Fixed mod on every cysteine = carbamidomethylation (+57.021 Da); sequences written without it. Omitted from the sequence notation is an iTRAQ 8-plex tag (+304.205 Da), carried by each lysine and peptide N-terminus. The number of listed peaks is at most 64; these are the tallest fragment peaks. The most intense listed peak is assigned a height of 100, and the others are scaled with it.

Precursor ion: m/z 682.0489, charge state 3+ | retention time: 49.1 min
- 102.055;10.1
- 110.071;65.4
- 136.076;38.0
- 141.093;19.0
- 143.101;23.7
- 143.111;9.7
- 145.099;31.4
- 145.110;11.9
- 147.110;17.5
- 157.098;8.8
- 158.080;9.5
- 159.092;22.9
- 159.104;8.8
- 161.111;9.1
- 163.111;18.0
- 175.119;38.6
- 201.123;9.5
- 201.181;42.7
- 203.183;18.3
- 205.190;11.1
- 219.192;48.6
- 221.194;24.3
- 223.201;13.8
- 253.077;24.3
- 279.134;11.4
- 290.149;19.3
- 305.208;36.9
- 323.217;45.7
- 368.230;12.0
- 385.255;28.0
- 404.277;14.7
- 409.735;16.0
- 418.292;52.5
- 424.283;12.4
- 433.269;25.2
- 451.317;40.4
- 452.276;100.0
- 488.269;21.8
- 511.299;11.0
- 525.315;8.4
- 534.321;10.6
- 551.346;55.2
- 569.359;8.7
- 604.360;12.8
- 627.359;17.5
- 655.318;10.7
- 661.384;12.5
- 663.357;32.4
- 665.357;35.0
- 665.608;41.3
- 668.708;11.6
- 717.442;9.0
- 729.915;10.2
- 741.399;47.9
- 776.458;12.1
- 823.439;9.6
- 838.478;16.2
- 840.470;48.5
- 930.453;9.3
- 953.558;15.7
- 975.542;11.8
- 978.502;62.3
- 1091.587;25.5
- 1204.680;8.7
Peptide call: QTELSDLLVNNQPLR - almost certain
PTMs: only the fixed ones; Precursor mass error: -0.9 ppm; Intensity explained: 27%
What each peak is: 102.055 imm E, 175.119 y1, 368.230 y3-NH3, 385.255 y3, 433.269 b1, 525.315 y9-NH3++, 534.321 b2, 627.359 y5, 663.357 b3, 741.399 y6, 776.458 b4, 823.439 y7-NH3, 840.470 y7, 953.558 y8, 978.502 b6, 1091.587 b7, 1204.680 b8

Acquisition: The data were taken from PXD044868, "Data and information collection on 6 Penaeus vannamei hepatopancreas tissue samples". The sample originates from Penaeus vannamei. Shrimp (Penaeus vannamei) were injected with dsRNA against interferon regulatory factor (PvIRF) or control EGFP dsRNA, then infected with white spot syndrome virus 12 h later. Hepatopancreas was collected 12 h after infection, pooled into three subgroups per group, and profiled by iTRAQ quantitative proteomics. Recorded for this sample: material: hepatopancreas; treatment: white spot syndrome virus infection; time: 12 h post infection. Digestion of the proteins employed trypsin. Mass spectrometer used: Q Exactive HF.